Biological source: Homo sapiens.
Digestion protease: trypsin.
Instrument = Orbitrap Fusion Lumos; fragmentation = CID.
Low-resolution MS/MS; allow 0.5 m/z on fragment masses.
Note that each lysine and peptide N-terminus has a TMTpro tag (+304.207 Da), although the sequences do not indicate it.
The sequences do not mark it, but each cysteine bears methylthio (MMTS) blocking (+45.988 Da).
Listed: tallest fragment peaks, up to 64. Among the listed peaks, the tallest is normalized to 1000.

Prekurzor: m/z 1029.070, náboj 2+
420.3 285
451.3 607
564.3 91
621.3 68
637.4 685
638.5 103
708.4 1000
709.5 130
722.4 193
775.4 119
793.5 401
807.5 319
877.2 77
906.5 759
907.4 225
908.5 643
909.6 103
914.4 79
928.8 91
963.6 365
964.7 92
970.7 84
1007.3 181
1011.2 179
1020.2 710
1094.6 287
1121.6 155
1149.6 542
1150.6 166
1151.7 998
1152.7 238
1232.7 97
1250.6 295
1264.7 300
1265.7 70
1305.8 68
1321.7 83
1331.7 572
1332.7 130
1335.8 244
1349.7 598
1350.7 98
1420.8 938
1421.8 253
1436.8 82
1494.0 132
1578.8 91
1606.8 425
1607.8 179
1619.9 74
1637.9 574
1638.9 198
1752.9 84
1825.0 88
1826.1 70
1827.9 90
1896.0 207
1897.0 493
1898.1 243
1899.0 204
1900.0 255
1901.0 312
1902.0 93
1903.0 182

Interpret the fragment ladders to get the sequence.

The precursor appears at m/z 1029.070 with charge 2+; its neutral mass is 2056.125 Da.

y ions in order from the C-terminus, measured from water plus a proton (19.018):
y1 451.3: +432.3 = K(+304.21)
y2 637.4: +186.1 = W
y3 708.4: +71.0 = A
y4 807.5: +99.1 = V
y5 908.5: +101.0 = T
y6 1094.6: +186.1 = W
y7 1151.7: +57.1 = G
y8 1264.7: +113.0 = L/I
y9 1335.8: +71.1 = A
y10 1436.8: +101.0 = T
y11 1494.0: +57.2 = G
y13 1637.9: +143.9 = a gap, perhaps G + S
Remaining mass between the last y ion and MH+: 419.2 = D with the terminal +304.21

b ladder, starting at 1.007 for a proton, read from the N-terminus:
b1 420.3: +419.3 = D with the terminal +304.21
b3 564.3: +144.0 = a gap, perhaps G + S
b4 621.3: +57.0 = G
b5 722.4: +101.1 = T
b6 793.5: +71.1 = A
b7 906.5: +113.0 = L/I
b8 963.6: +57.1 = G
b9 1149.6: +186.0 = W
b10 1250.6: +101.0 = T
b11 1349.7: +99.1 = V
b12 1420.8: +71.1 = A
b13 1606.8: +186.0 = W
Delta mass, final b ion to full peptide (MH+ minus water): 432.3 = K(+304.21)

Reading, N- to C-terminus: D[gap 144.0]GTALGWTVAWK (unresolved stretches are given as masses). Read L as L or I.

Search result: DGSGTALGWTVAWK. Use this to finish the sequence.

The gap of 144.0 is GS, calculated 144.053.
Total: 2056.124 Da calculated, 2056.125 Da from the precursor.

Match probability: 99%
Fragment annotation: y1 451.3 | y2 637.4 | y3 708.4 | y4 807.5 | y5 908.5 | y6 1094.6 | y7 1151.7 | y8 1264.7 | y9 1335.8 | y10 1436.8 | y11 1494.0 | y13 1637.9 | b1 420.3 | b3 564.3 | b4 621.3 | b5 722.4 | b6 793.5 | b7 906.5 | b8 963.6 | b9 1149.6 | b10 1250.6 | b11 1349.7 | b12 1420.8 | b13 1606.8 | y13-H2O 1619.9 | b6-H2O 775.4 | b10-H2O 1232.7 | b11-H2O 1331.7 | a9 1121.6 | a11 1321.7 | a13 1578.8 | p-H2O++ 1020.2 | y2 13C 638.5 | y3 13C 709.5 | b7 13C 907.4 | y5 13C 909.6 | b8 13C 964.7 | b9 13C 1150.6 | y7 13C 1152.7 | y8 13C 1265.7 | b11-H2O 13C 1332.7 | b11 13C 1350.7 | b12 13C 1421.8 | b13 13C 1607.8 | y13 13C 1638.9